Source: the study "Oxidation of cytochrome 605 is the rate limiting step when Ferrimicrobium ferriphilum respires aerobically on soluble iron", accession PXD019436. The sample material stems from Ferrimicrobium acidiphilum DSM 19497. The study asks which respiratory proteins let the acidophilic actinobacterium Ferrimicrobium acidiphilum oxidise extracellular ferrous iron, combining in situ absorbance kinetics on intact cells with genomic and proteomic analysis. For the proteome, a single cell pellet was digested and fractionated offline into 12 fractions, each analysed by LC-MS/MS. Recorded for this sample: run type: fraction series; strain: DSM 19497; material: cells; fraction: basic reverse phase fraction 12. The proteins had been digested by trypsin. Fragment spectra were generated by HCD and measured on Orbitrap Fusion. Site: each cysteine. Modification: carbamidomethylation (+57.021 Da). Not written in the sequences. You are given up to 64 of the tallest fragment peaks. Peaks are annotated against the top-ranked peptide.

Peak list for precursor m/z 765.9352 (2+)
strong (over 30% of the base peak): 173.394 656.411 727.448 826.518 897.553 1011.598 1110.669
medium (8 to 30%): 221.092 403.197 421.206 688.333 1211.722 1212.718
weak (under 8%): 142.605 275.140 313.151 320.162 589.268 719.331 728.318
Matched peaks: 221.092 (b2); 320.162 (b3); 403.197 (b4-H2O); 421.206 (b4); 656.411 (y6); 688.333 (b7-NH3); 727.448 (y7); 826.518 (y8); 897.553 (y9); 1011.598 (y10); 1110.669 (y11); 1211.722 (y12); 1212.718 (y12 isotope)
Sequences that fit: {"YGVTVNAVAPVALTR": 0.99}
Modifications: none | Molecular formula: C69H115N19O20 | Calculated mass: 1529.8566 Da | Bond coverage: 8 of 14 | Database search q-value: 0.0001 | Residues the ladder does not order: Y1-G2, P10-R15